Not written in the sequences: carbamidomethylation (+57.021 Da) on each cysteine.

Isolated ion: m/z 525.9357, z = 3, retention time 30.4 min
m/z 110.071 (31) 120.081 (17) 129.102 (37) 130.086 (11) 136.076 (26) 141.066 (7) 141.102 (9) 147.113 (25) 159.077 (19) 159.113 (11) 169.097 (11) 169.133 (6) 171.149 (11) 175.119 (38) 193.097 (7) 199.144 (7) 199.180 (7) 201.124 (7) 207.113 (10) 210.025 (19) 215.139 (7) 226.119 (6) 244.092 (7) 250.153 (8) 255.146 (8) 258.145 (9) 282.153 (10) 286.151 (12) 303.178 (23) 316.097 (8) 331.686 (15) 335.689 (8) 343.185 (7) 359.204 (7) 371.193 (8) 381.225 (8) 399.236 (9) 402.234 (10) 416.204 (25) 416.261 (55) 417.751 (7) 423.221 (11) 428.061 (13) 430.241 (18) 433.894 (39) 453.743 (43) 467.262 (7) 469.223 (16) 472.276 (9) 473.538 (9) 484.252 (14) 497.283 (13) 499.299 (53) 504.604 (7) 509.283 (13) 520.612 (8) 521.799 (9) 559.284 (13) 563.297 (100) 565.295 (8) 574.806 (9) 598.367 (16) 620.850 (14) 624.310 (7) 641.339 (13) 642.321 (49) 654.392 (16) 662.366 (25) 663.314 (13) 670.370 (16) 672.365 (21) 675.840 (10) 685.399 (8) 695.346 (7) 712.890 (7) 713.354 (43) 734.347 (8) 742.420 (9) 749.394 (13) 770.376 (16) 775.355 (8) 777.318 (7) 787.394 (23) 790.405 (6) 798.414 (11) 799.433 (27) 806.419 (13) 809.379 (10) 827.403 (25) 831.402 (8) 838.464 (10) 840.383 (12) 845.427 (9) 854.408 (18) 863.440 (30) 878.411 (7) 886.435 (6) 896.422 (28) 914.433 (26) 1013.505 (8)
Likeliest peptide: ERIQN(+0.98)AGGSVM(+15.99)IQR
Confidence: 98%
Modified residues: deamidation on N5 and oxidation on M11 | Error: +1.1 ppm | Matched intensity: 45% | Bonds covered: 11 of 13 | Precursor neutral mass: 1574.785 Da | Order taken from the database: E1-R2, Q4-N5
Peaks accounted for: 175.119: y1 +R; 303.178: y2 +Q; 416.261: y3 +I; 563.297: y4 +M(+15.99); 282.153: y4^2; 662.366: y5 +V; 331.686: y5^2; 749.394: y6 +S; 806.419: y7 +G; 863.440: y8 +G; 286.151: b2 +ER; 399.236: b3 +I; 642.321: b5 +QN(+0.98); 713.354: b6 +A; 770.376: b7 +G; 827.403: b8 +G; 914.433: b9 +S; 1013.505: b10 +V; 499.299: y4-64; 250.153: y4-64^2; 598.367: y5-64; 685.399: y6-64; 742.420: y7-64; 845.427: y8-18; 423.221: y8-18^2; 381.225: b3-18; 509.283: b4-18; 255.146: b4-18^2; 624.310: b5-18; 695.346: b6-18; 896.422: b9-18; 886.435: a9; 504.604: parent-64^3; 244.092: internal N(+0.98)AG

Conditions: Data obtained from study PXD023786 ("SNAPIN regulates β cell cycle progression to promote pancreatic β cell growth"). Material from Mus musculus was analysed. The sample: strain: Min6; material: pancreatic beta cell line cells; treatment: anti-Flag pull-down; extract: Flag immunoprecipitation eluate. Protein cleavage by trypsin. Run on Orbitrap Fusion Lumos, fragmented with HCD.